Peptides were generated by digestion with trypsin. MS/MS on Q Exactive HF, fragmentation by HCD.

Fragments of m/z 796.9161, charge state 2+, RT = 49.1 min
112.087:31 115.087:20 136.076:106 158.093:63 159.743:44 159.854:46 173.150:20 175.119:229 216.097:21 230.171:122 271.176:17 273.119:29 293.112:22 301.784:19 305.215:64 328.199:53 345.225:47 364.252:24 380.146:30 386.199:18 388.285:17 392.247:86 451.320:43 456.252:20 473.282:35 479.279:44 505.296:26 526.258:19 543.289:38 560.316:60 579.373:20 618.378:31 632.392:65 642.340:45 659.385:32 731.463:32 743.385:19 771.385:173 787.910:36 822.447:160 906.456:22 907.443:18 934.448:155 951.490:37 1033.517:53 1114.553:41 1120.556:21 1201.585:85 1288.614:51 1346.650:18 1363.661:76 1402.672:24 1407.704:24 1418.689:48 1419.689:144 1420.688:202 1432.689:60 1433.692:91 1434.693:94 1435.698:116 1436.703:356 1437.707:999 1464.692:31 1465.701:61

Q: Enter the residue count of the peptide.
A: It has 11 residues.

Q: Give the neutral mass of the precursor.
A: Evaluating 2 × (m/z − 1.00728) gives 1591.818 Da.

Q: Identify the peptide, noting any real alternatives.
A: [+304.2071]-SSYEYVSQGLR
ID confidence: almost certain, 99%

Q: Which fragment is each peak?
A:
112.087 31 imm. R-NH3
115.087 20 n/a
136.076 106 imm. Y
158.093 63 y1-NH3
159.743 44 n/a
159.854 46 n/a
173.150 20 n/a
175.119 229 y1
216.097 21 n/a
230.171 122 n/a
271.176 17 y2-NH3
273.119 29 int. SQG
293.112 22 n/a
301.784 19 n/a
305.215 64 intact tag
328.199 53 y3-NH3
345.225 47 y3
364.252 24 a1
380.146 30 int. SYE
386.199 18 n/a
388.285 17 n/a
392.247 86 b1
451.320 43 n/a
456.252 20 y4-NH3
473.282 35 y4
479.279 44 b2
505.296 26 n/a
526.258 19 n/a
543.289 38 y5-NH3
560.316 60 y5
579.373 20 n/a
618.378 31 n/a
632.392 65 n/a
642.340 45 b3
659.385 32 y6
731.463 32 n/a
743.385 19 a4
771.385 173 b4
787.910 36 precursor-H2O^2
822.447 160 y7
906.456 22 a5
907.443 18 n/a
934.448 155 b5
951.490 37 y8
1033.517 53 b6
1114.553 41 y9
1120.556 21 b7
1201.585 85 y10
1288.614 51 b9-NH3
1346.650 18 n/a
1363.661 76 n/a
1402.672 24 n/a
1407.704 24 n/a
1418.689 48 n/a
1419.689 144 n/a
1420.688 202 n/a
1432.689 60 n/a
1433.692 91 n/a
1434.693 94 n/a
1435.698 116 n/a
1436.703 356 n/a
1437.707 999 n/a
1464.692 31 n/a
1465.701 61 n/a

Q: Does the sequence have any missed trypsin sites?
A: None.

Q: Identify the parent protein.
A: Ribulose bisphosphate carboxylase/oxygenase activase, chloroplastic (RCA, P10896), residues 110 to 120 (not unique: other genes encoding it, 1).